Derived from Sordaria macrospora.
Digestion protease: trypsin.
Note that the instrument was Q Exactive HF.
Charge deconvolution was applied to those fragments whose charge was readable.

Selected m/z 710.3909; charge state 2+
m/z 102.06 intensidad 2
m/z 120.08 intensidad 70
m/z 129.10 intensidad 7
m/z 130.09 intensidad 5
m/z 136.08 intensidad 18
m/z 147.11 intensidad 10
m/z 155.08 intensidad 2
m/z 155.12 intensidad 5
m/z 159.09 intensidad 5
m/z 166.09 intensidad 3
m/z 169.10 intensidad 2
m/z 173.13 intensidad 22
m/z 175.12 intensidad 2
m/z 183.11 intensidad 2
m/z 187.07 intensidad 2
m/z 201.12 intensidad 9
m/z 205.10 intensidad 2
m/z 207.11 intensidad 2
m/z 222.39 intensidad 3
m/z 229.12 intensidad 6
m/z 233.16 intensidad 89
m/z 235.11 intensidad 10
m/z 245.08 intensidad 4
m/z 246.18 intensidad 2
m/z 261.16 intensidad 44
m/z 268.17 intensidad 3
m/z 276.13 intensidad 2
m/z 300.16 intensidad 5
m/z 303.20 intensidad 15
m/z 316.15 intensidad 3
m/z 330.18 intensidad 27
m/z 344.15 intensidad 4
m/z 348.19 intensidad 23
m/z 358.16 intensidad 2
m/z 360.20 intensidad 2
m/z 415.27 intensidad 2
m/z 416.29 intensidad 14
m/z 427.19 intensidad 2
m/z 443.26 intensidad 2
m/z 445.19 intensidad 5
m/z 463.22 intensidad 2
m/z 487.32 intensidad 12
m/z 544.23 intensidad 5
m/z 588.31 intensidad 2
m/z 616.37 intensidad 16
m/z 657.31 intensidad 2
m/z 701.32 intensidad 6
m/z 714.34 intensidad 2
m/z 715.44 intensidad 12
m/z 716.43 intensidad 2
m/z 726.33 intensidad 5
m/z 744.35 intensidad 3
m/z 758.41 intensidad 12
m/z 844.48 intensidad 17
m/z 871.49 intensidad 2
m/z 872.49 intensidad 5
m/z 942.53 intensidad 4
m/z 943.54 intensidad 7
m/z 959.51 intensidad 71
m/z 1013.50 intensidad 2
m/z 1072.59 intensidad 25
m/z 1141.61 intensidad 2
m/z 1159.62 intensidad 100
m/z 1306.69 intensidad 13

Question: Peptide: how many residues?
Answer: The peptide has 13 residues.

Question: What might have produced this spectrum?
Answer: IFSIDEVEALGVK (99%)

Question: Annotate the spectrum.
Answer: y_1 147.11, y_2 246.18, y_3 303.20, y_4 416.29, y_5 487.32, y_6 616.37, y_7 715.44, y_8 844.48, y_9 959.51, y_10 1072.59, y_11 1159.62, y_12 1306.69, b_2 261.16, b_3 348.19, y_1-H2O 129.10, y_1-NH3 130.09, y_11-H2O 1141.61, b_3-H2O 330.18, b_4-H2O 443.26, a_2 233.16, SI-CO internal 173.13, SI-H2O internal 183.11, SI internal 201.12, FS-CO internal 207.11, ID internal 229.12, FS internal 235.11, DE internal 245.08, VEA internal 300.16, SID internal 316.15, DEV internal 344.15, IDE internal 358.16, SIDE internal 445.19, FSID internal 463.22, imm(E) 102.06, imm(F) 120.08

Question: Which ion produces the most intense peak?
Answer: The ion y_11 accounts for m/z 1159.62: the last 11 residues (SIDEVEALGVK), charge 1+.

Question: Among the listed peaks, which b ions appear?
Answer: b2 and b3.